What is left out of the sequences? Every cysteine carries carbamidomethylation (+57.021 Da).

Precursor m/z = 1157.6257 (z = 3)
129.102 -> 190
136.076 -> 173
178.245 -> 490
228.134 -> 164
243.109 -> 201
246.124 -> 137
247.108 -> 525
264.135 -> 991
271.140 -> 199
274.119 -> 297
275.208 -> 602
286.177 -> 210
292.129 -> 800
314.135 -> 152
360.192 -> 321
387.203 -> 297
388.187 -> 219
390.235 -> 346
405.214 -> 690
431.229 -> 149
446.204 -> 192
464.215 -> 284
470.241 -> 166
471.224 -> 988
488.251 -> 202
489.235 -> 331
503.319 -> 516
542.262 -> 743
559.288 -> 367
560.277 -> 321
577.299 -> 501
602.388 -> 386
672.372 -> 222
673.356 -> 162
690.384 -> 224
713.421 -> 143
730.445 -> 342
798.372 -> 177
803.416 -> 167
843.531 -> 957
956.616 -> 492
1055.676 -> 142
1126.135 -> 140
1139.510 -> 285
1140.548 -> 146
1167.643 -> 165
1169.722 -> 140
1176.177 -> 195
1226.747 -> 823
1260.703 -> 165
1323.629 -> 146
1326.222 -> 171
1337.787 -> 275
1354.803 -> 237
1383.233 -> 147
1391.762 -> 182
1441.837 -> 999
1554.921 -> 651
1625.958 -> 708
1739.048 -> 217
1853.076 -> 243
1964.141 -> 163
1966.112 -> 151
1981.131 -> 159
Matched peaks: y2 275.208 | y3 390.235 | y4 503.319 | y5 602.388 | y6 730.445 | y7 843.531 | y8 956.616 | y9 1055.676 | y10 1169.722 | y11 1226.747 | y12 1354.803 | y13 1441.837 | y14 1554.921 | y15 1625.958 | y16 1739.048 | y17 1853.076 | y18 1981.131 | y21++ 1126.135 | b2 292.129 | b3 405.214 | b5 577.299 | b6 690.384 | y1-H2O 129.102 | y6-NH3 713.421 | y12-NH3 1337.787 | b2-H2O 274.119 | b3-H2O 387.203 | b3-NH3 388.187 | b4-H2O 488.251 | b4-NH3 489.235 | b5-H2O 559.288 | b5-NH3 560.277 | b6-H2O 672.372 | b6-NH3 673.356 | b7-H2O 803.416 | a2 264.135 | int VQ 228.134 | int QN 243.109 | int VNG 271.140 | int ITA 286.177 | imm(Y) 136.076
Suggested sequence: QYITAIMNGEVNGVQNLALSQGNVILQVLDKK
Chance of being right: 99%
Chemical formula: C152H256N42O48S | Precursor error: -1.4 ppm | Matched intensity: 71% | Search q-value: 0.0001

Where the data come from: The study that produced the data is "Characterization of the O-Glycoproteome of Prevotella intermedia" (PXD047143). The sample was taken from Prevotella intermedia ATCC 25611 = DSM 20706. Recorded for this sample: strain: ATCC 25611. Proteolytic enzyme: trypsin. MS used: Orbitrap Fusion Lumos.